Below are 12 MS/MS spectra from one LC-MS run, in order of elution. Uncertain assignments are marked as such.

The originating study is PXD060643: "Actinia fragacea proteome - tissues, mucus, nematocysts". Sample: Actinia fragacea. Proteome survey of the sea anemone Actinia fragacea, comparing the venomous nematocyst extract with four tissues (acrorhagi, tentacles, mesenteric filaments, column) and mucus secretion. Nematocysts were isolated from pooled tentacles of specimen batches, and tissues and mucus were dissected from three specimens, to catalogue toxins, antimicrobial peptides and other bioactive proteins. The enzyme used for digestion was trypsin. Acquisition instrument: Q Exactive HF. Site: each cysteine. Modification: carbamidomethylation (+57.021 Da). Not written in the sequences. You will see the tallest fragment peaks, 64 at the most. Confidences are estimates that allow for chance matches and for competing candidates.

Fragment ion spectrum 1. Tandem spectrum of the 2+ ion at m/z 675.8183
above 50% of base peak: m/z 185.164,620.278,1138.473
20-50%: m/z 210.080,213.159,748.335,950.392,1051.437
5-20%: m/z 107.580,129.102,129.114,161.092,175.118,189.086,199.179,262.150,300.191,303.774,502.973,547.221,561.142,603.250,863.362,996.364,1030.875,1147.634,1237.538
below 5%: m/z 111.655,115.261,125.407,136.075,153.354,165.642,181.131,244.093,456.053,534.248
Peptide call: IVSTSDQPCTSR
How sure: very high
Identified fragments: 175.118 = y1, 262.150 = y2, 620.278 = y5, 748.335 = y6, 863.362 = y7, 950.392 = y8, 1051.437 = y9, 1138.473 = y10, 1237.538 = y11, 213.159 = b2, 300.191 = b3, 603.250 = y5-NH3, 185.164 = a2, 161.092 = internal ST-CO, 189.086 = internal ST, 244.093 = internal DQ, 129.114 = imm. R

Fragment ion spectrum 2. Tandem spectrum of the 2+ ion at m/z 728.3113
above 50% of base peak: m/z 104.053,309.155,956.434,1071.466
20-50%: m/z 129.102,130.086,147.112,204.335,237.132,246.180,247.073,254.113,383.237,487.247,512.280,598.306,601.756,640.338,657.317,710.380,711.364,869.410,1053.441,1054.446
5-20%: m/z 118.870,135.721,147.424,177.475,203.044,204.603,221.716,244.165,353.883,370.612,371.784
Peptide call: (pyro)-QAAMDSNDQEHVK
How sure: very high
Identified fragments: 147.112 = y1, 246.180 = y2, 383.237 = y3, 512.280 = y4, 640.338 = y5, 869.410 = y7, 956.434 = y8, 1071.466 = y9, 601.756 = y10 2+, 254.113 = b3, 129.102 = y1-H2O, 130.086 = y1-NH3, 1054.446 = y9-NH3, 237.132 = internal HV, 247.073 = internal MD, 104.053 = imm. M

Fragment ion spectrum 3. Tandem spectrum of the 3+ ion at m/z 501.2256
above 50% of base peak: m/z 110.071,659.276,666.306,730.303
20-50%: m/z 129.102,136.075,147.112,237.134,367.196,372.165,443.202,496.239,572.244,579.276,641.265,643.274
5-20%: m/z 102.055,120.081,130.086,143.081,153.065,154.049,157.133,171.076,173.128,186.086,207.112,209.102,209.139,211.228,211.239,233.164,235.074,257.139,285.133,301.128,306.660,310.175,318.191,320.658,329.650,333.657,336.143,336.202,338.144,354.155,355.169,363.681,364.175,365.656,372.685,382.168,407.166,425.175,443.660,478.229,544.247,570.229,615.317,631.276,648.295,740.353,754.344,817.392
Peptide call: AYHAESISM(ox)EGYK
How sure: very high
Identified fragments: 147.112 = y1, 310.175 = y2, 367.196 = y3, 496.239 = y4, 643.274 = y5, 730.303 = y6, 365.656 = y6 2+, 372.165 = b3, 443.202 = b4, 572.244 = b5, 659.276 = b6, 129.102 = y1-H2O, 130.086 = y1-NH3, 478.229 = y4-H2O, 579.276 = y5-CH4SO, 666.306 = y6-CH4SO, 333.657 = y6-CH4SO 2+, 354.155 = b3-H2O, 641.265 = b6-H2O, 754.344 = b7-H2O, 207.112 = a2, 544.247 = a5, 209.102 = internal HA, 235.074 = internal SM(ox), 301.128 = internal YH, 338.144 = internal HAE, 425.175 = internal HAES, 102.055 = imm. E, 110.071 = imm. H, 136.075 = imm. Y

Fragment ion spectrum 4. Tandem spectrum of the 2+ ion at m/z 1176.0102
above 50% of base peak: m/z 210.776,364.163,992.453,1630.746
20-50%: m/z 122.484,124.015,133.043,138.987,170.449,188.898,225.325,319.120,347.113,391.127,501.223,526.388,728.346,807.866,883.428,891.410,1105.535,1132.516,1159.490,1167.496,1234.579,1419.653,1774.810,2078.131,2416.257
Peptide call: TECWGSPNGQEITYNLHGCK
How sure: very high
Identified fragments: 364.163 = y3, 501.223 = y4, 728.346 = y6, 891.410 = y7, 992.453 = y8, 1105.535 = y9, 1234.579 = y10, 1419.653 = y12, 1630.746 = y14, 1774.810 = y16, 391.127 = b3, 1167.496 = precursor-NH3 2+, 319.120 = internal CW-CO, 347.113 = internal CW, 133.043 = imm. C(cam)

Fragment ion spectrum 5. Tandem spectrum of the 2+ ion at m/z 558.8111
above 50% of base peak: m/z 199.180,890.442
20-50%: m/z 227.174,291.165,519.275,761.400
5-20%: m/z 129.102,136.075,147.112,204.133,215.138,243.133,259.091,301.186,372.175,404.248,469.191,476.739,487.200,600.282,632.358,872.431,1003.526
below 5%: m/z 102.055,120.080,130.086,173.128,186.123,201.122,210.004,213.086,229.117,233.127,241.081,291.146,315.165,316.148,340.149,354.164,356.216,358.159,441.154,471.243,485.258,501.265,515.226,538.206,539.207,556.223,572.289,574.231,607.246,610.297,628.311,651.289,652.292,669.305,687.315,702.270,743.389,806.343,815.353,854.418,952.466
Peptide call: LIEIEDEKK
How sure: low
Not ruled out: LIEEIDEKK (low)
Identified fragments for the leading candidate: 147.112 = y1, 404.248 = y3, 519.275 = y4, 761.400 = y6, 890.442 = y7, 1003.526 = y8, 227.174 = b2, 356.216 = b3, 129.102 = y1-H2O, 130.086 = y1-NH3, 501.265 = y4-H2O, 316.148 = y5-NH3 2+, 743.389 = y6-H2O, 872.431 = y7-H2O, 199.180 = a2, 215.138 = internal IE-CO, 243.133 = internal IE, 340.149 = internal IED-H2O, 354.164 = internal EIE-H2O, 358.159 = internal IED, 372.175 = internal EIE, 485.258 = internal IEIE, 487.200 = internal EIED, 102.055 = imm. E

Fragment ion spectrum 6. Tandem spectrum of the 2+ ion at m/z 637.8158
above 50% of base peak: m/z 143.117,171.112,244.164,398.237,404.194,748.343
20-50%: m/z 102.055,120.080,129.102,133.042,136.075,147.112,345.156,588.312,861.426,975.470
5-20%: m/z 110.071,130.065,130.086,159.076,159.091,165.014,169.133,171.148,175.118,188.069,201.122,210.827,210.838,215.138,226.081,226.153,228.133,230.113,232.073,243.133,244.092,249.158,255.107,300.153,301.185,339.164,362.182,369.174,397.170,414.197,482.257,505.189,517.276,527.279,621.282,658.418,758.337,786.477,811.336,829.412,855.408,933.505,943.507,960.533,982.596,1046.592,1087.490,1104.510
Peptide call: GLENLCALCPK
How sure: very high
Identified fragments: 147.112 = y1, 244.164 = y2, 404.194 = y3, 517.276 = y4, 588.312 = y5, 748.343 = y6, 861.426 = y7, 975.470 = y8, 1104.510 = y9, 171.112 = b2, 300.153 = b3, 414.197 = b4, 527.279 = b5, 129.102 = y1-H2O, 130.086 = y1-NH3, 226.153 = y2-H2O, 1087.490 = y9-NH3, 397.170 = b4-NH3, 143.117 = a2, 215.138 = internal LE-CO, 226.081 = internal EN-H2O, 228.133 = internal NL, 232.073 = internal CA, 243.133 = internal LE, 244.092 = internal EN, 345.156 = internal LCA, 505.189 = internal CALC, 102.055 = imm. E, 133.042 = imm. C(cam)

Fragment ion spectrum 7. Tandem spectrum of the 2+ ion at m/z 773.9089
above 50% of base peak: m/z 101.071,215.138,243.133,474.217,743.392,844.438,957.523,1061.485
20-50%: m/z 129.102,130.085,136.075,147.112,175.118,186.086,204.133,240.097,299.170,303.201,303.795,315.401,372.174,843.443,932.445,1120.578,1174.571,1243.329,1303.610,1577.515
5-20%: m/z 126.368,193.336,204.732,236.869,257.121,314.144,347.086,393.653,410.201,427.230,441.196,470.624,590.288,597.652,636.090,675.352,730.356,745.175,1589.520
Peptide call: LGQQYLTPDEVVGK
How sure: very high
Identified fragments: 147.112 = y1, 204.133 = y2, 303.201 = y3, 743.392 = y7, 844.438 = y8, 957.523 = y9, 1120.578 = y10, 299.170 = b3, 427.230 = b4, 590.288 = b5, 129.102 = y1-H2O, 130.085 = y1-NH3, 410.201 = b4-NH3, 314.144 = internal GQQ, 441.196 = internal PDEV, 101.071 = imm. Q, 136.075 = imm. Y

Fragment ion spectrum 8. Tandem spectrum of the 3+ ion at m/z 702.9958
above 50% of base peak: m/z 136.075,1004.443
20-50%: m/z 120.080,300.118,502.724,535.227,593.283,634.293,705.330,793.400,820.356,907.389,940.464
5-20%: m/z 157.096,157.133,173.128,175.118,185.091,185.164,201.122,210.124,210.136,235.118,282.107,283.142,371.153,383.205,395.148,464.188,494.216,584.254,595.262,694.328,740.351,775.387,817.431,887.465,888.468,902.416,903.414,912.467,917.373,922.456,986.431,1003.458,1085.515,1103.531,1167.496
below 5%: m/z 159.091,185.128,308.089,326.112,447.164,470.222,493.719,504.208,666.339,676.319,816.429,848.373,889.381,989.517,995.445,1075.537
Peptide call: SIPHCVVFYPSDAVACER
How sure: very high
Identified fragments: 175.118 = y1, 464.188 = y3, 535.227 = y4, 634.293 = y5, 705.330 = y6, 820.356 = y7, 907.389 = y8, 1004.443 = y9, 502.724 = y9 2+, 1167.496 = y10, 584.254 = y10 2+, 201.122 = b2, 595.262 = b5, 694.328 = b6, 793.400 = b7, 940.464 = b8, 1103.531 = b9, 902.416 = b16 2+, 447.164 = y3-NH3, 889.381 = y8-H2O, 986.431 = y9-H2O, 493.719 = y9-H2O 2+, 494.216 = y9-NH3 2+, 676.319 = b6-H2O, 775.387 = b7-H2O, 922.456 = b8-H2O, 1085.515 = b9-H2O, 173.128 = a2, 666.339 = a6, 912.467 = a8, 1075.537 = a9, 157.096 = internal PS-CO, 185.091 = internal PS, 235.118 = internal PH, 282.107 = internal PSD-H2O, 300.118 = internal PSD, 371.153 = internal PSDA, 395.148 = internal PHC, 470.222 = internal PSDAV, 593.283 = internal PHCVV, 740.351 = internal PHCVVF, 120.080 = imm. F, 136.075 = imm. Y

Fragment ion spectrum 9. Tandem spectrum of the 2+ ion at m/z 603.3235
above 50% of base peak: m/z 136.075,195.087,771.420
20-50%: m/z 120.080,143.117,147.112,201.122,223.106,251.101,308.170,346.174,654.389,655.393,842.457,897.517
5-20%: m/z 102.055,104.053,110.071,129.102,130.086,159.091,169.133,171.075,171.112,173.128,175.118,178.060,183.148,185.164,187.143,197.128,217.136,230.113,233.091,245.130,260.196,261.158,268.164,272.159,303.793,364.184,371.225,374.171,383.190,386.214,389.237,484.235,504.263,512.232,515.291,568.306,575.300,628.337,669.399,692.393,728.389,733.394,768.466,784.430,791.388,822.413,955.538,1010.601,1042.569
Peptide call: YSLAPVADELK
How sure: very high
Identified fragments: 147.112 = y1, 260.196 = y2, 389.237 = y3, 504.263 = y4, 575.300 = y5, 771.420 = y7, 386.214 = y7 2+, 842.457 = y8, 955.538 = y9, 1042.569 = y10, 251.101 = b2, 364.184 = b3, 129.102 = y1-H2O, 130.086 = y1-NH3, 371.225 = y3-H2O, 233.091 = b2-H2O, 346.174 = b3-H2O, 223.106 = a2, 143.117 = internal VA-CO, 169.133 = internal PV-CO, 171.112 = internal VA, 173.128 = internal SL-CO, 197.128 = internal PV, 201.122 = internal SL, 268.164 = internal APV, 272.159 = internal SLA, 383.190 = internal PVAD, 512.232 = internal PVADE, 102.055 = imm. E, 136.075 = imm. Y

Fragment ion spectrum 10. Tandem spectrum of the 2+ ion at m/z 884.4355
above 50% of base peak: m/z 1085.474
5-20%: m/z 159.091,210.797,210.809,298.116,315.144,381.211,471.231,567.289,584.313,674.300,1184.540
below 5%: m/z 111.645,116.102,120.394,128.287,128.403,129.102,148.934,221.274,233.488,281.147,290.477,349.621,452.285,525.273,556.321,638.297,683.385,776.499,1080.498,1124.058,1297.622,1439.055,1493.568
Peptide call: GVWQLVPEANPNCQR
How sure: high
Identified fragments: 674.300 = y5, 1085.474 = y9, 1184.540 = y10, 1297.622 = y11, 471.231 = b4, 584.313 = b5, 683.385 = b6, 567.289 = b5-NH3, 129.102 = a2, 556.321 = a5, 315.144 = internal WQ, 159.091 = imm. W

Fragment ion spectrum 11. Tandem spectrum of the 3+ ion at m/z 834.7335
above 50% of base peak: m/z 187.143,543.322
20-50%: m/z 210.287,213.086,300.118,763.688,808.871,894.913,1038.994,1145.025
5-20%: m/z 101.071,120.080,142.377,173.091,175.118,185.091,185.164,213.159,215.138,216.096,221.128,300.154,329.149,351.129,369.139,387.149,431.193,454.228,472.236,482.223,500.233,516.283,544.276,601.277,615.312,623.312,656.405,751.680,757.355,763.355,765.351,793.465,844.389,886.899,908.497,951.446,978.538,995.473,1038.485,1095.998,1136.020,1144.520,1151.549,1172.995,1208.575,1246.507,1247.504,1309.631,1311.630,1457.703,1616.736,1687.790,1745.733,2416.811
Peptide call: TIPDSSITASSM(ox)WNANHSPSRAR
How sure: high
Identified fragments: 175.118 = y1, 765.351 = y13 2+, 1616.736 = y14, 808.871 = y14 2+, 1687.790 = y15, 844.389 = y15 2+, 894.913 = y16 2+, 951.446 = y17 2+, 1038.485 = y19 2+, 1095.998 = y20 2+, 1144.520 = y21 2+, 763.355 = y21 3+, 215.138 = b2, 601.277 = b6, 454.228 = y8-NH3 2+, 1136.020 = y21-NH3 2+, 187.143 = a2, 300.118 = internal PDS, 387.149 = internal PDSS, 500.233 = internal PDSSI, 763.688 = y21 3+ isotope, 1145.025 = y21 2+ isotope

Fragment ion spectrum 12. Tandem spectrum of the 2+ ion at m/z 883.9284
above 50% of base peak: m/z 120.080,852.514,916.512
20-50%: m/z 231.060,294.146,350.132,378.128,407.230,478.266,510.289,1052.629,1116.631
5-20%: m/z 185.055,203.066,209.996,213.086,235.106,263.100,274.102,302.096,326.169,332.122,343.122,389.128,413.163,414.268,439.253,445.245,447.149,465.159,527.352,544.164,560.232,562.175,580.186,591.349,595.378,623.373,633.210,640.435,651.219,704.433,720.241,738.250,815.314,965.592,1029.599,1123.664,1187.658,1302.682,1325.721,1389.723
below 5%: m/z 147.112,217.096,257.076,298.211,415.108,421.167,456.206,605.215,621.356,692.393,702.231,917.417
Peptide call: DDFSDASLPDILALM(ox)K
How sure: very high
Identified fragments: 147.112 = y1, 294.146 = y2, 407.230 = y3, 478.266 = y4, 591.349 = y5, 704.433 = y6, 916.512 = y8, 1029.599 = y9, 1116.631 = y10, 1187.658 = y11, 1302.682 = y12, 1389.723 = y13, 231.060 = b2, 378.128 = b3, 465.159 = b4, 580.186 = b5, 651.219 = b6, 738.250 = b7, 414.268 = y4-CH4SO, 527.352 = y5-CH4SO, 640.435 = y6-CH4SO, 852.514 = y8-CH4SO, 965.592 = y9-CH4SO, 1052.629 = y10-CH4SO, 1123.664 = y11-CH4SO, 1325.721 = y13-CH4SO, 447.149 = b4-H2O, 562.175 = b5-H2O, 633.210 = b6-H2O, 720.241 = b7-H2O, 203.066 = a2, 350.132 = a3, 213.086 = internal PD, 217.096 = internal FS-H2O, 235.106 = internal FS, 263.100 = internal DF, 274.102 = internal SDA, 298.211 = internal ILA, 326.169 = internal LPD, 421.167 = internal FSDA, 439.253 = internal LPDI, 445.245 = internal LALM(ox), 510.289 = internal PDILA, 623.373 = internal PDILAL, 120.080 = imm. F